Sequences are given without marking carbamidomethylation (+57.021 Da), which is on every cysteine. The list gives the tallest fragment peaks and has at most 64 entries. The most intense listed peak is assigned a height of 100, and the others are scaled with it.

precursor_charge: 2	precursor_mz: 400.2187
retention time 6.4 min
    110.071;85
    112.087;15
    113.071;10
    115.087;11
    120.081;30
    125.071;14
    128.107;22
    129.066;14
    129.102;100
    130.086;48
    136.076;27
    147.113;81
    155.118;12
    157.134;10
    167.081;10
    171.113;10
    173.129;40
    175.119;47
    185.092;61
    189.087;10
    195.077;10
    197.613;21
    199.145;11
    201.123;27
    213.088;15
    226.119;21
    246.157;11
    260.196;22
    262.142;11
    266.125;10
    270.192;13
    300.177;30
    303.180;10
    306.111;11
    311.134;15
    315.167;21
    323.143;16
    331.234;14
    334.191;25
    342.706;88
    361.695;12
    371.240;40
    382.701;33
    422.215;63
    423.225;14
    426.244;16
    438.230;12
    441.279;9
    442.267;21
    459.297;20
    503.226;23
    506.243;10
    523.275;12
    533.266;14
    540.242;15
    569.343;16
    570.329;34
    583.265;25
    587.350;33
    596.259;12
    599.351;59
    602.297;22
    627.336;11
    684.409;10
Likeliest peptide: DPQQALK (confidence 99%)
Formula: C34H58N10O12; Monoisotopic mass: 798.4236 Da; Precursor error: -0.9 ppm; Share of listed intensity explained: 38%; Cleavages seen: 6 of 6; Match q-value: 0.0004; Taxon: Homo sapiens; Residues whose order the peaks leave open: none
Explained peaks: 147.113 (y1); 260.196 (y2); 331.234 (y3); 459.297 (y4); 587.350 (y5); 684.409 (y6); 342.706 (y6++); 213.088 (b2); 540.242 (b5); 129.102 (y1-H2O); 130.086 (y1-NH3); 442.267 (y4-NH3); 570.329 (y5-NH3); 334.191 (y6-NH3++); 195.077 (b2-H2O); 185.092 (a2)

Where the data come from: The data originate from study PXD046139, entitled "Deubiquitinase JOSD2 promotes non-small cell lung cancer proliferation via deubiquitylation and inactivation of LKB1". Organism: Homo sapiens. Conditions of this sample: material: cell lysate affinity pull-down. Digestion: trypsin. Instrument and fragmentation method: Q Exactive Plus, HCD.